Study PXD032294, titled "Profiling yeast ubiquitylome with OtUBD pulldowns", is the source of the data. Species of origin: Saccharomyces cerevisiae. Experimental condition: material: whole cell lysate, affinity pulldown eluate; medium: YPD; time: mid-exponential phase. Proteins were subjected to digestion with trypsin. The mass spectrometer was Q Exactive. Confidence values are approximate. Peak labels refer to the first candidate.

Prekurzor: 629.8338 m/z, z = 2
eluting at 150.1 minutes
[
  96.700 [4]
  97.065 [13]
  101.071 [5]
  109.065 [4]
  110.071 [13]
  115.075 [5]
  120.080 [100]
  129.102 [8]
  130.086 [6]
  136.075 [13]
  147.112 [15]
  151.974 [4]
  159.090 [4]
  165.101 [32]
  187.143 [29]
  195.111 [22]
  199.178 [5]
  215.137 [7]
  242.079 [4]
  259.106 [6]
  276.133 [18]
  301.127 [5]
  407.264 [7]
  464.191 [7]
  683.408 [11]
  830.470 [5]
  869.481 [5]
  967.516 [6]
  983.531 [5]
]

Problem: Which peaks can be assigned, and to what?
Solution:
m/z 147.11: y1 +K
m/z 407.26: y3 +FI
m/z 683.41: y5 +YL
m/z 869.48: y6 +W
m/z 983.53: y7 +N
m/z 276.13: b2 +FQ
m/z 129.10: y1-H2O
m/z 130.09: y1-NH3
m/z 259.11: b2-NH3
m/z 301.13: internal NW
m/z 464.19: internal NWY
m/z 101.07: immonium Q
m/z 120.08: immonium F
m/z 136.08: immonium Y
m/z 159.09: immonium W

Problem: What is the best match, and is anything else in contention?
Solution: FQNWYLFIK
How sure: near certain
Other contenders: n/a